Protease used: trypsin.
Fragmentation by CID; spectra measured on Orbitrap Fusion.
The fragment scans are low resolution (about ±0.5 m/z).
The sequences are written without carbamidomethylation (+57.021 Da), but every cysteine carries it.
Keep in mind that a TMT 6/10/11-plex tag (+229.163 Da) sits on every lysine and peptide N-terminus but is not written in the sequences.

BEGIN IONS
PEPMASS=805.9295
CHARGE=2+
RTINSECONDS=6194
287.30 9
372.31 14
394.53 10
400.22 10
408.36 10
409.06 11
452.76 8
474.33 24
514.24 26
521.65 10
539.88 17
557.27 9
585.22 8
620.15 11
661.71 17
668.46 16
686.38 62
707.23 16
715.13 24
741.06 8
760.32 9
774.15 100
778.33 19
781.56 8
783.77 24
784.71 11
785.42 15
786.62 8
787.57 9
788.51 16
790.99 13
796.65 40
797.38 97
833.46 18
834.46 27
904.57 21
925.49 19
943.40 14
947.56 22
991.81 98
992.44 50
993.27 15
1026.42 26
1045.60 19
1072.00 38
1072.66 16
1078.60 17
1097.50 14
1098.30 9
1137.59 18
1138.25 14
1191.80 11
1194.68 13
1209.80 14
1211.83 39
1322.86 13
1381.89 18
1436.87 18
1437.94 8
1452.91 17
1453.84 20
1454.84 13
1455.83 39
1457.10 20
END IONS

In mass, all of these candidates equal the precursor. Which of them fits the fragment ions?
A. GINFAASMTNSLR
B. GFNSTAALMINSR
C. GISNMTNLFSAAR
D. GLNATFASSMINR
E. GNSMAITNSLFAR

D fits best.

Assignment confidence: 99%
Matched peaks: 287.30 -> b(1), 372.31 -> a(2), 400.22 -> b(2), 514.24 -> b(3), 557.27 -> a(4), 585.22 -> b(4), 620.15 -> y(5), 668.46 -> b(5)-H2O, 686.38 -> b(5), 707.23 -> y(6), 760.32 -> y(7)-H2O, 778.33 -> y(7), 797.38 -> p-H2O++, 833.46 -> b(6), 904.57 -> b(7), 925.49 -> y(8), 991.81 -> b(8), 1026.42 -> y(9), 1078.60 -> b(9), 1097.50 -> y(10), 1098.30 -> y(10) isotope, 1211.83 -> y(11), 1322.86 -> b(11), 1436.87 -> b(12), 1437.94 -> b(12) isotope